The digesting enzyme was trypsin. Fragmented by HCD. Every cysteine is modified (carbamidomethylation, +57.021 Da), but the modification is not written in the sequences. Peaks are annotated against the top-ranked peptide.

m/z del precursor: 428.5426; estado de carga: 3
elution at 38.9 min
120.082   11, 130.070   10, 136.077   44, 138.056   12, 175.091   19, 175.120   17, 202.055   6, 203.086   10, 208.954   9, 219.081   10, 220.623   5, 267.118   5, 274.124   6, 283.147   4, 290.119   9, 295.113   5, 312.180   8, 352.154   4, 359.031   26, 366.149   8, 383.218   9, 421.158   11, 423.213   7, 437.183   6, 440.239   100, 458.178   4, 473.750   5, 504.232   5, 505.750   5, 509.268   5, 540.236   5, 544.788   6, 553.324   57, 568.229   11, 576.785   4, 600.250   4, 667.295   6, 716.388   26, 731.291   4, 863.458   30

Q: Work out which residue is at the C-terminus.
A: It is arginine (R).

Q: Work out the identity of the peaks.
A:
- 440.239: y(4)
- 553.324: y(5)
- 136.077: immonium Y
- 863.458: y(7)
- 716.388: y(6)
- 175.091: a(2)
- 175.120: y(1)
- 421.158: b(4)
- 568.229: b(5)
- 120.082: immonium F
- 219.081: int(AM[+15.9949])
- 203.086: b(2)
- 290.119: int(AAM[+15.9949])
- 383.218: y(3)
- 366.149: int(AM[+15.9949]F)
- 312.180: y(2)
- 423.213: y(4)-NH3
- 274.124: b(3)
- 667.295: b(6)-CH4SO
- 544.788: y(10)-CH4SO++
- 220.623: y(4)++
- 505.750: y(8)++
- 504.232: b(5)-CH4SO
- 540.236: a(5)
- 267.118: int(M[+15.9949]F-CO)
- 473.750: y(8)-CH4SO++
- 295.113: int(M[+15.9949]F)
- 458.178: int(M[+15.9949]FY)
- 576.785: y(10)++
- 731.291: b(6)

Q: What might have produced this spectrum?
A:
#1 MAAM[+15.9949]FYIGAHR (prob. 0.95)
#2 M[+15.9949]AAMFYIGAHR (prob. 0.05)
Positional isomers that this scan does not fully resolve.